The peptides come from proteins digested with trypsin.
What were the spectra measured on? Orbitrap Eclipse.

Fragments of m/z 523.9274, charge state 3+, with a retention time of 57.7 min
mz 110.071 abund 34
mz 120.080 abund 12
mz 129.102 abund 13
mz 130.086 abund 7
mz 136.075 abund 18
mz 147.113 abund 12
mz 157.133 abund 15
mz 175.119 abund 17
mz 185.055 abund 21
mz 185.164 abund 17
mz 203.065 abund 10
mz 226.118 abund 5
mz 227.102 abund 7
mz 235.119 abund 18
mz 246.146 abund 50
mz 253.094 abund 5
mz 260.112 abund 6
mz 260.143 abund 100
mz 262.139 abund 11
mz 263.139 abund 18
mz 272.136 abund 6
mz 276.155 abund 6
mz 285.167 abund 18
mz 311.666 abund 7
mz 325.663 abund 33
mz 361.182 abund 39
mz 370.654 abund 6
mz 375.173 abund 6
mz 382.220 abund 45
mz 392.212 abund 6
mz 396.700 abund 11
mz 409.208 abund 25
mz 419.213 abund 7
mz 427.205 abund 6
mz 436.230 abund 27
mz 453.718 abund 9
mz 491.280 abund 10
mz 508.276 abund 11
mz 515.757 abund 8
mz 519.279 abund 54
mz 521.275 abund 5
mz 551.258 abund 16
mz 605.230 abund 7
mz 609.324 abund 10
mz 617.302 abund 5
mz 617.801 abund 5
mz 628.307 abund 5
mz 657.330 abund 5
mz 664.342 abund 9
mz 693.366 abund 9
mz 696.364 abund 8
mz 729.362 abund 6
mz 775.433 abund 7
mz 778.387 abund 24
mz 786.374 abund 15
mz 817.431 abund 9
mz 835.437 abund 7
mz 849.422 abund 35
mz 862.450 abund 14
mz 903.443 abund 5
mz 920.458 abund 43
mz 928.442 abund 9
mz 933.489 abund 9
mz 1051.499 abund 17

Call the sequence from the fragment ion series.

The precursor ion (m/z 523.9274, charge 3+) has a neutral mass of 1568.760 Da.

y series, C-terminal end first, starting from the mass of water plus a proton (19.018):
y1 175.119: +156.101 = R
y3 436.230: +261.111 = tentatively F + N, order unknown
y4 551.258: +115.028 = D
y5 664.342: +113.084 = L/I
y6 778.387: +114.045 = N
y7 849.422: +71.035 = A
y8 920.458: +71.036 = A
y9 1051.499: +131.041 = M
MH+ - last y ion: 518.27 = a stretch of undetermined residues

b series, N-terminal residue first, counted from a proton (1.007):
b(n) 285.167: +284.160 = tentatively Q + R, order unknown
b(n) 382.220: +97.053 = P
b(n) 519.279: +137.059 = H

Sequence with mass gaps: [284.160]PHMAANLD[261.111]R. L is written for L/I.

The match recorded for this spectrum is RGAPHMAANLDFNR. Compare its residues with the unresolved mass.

RGA weighs 284.160, for the gap of 284.160.
FN weighs 261.111, for the gap of 261.111.
Peptide mass: 1568.763 Da (calculated).

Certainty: 99%
Peak assignments: 175.12 y1, 436.23 y3, 551.26 y4, 664.34 y5, 778.39 y6, 849.42 y7, 920.46 y8, 1051.50 y9, 285.17 b3, 382.22 b4, 519.28 b5, 260.14 b5^2, 325.66 b6^2, 361.18 b7^2, 396.70 b8^2, 453.72 b9^2, 272.14 y2-NH3, 226.12 internal GAP, 235.12 internal PH, 110.07 imm(H), 120.08 imm(F)